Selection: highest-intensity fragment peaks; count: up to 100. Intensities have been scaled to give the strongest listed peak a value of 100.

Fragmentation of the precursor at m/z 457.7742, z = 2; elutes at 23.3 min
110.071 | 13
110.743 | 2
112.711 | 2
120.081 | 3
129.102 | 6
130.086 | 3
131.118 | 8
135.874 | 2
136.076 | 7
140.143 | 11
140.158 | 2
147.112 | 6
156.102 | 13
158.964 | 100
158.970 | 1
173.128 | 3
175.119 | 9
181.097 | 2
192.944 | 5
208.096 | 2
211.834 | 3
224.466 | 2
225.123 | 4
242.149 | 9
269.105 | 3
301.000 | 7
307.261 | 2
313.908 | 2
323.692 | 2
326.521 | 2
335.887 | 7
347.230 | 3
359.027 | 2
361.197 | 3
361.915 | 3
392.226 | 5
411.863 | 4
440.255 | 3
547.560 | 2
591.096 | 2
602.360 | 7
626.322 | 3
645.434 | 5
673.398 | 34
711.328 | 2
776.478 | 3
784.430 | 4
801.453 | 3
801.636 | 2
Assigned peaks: y1 +R = 175.12, y4 +NLK[Lactyl] = 602.36, y5 +A = 673.40, y6 +Q = 801.45, b2 +LQ = 242.15, y6-NH3 = 784.43, b2-NH3 = 225.12
Candidate peptides:
#1 LQANLK[Lactyl]R | favoured
Observed mass: 913.534 Da

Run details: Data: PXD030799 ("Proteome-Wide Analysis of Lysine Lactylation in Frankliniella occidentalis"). The biological material was derived from Frankliniella sp. BIOUG14947-G11. Cleaved with trypsin. Recorded with HCD fragmentation (instrument: Q Exactive HF).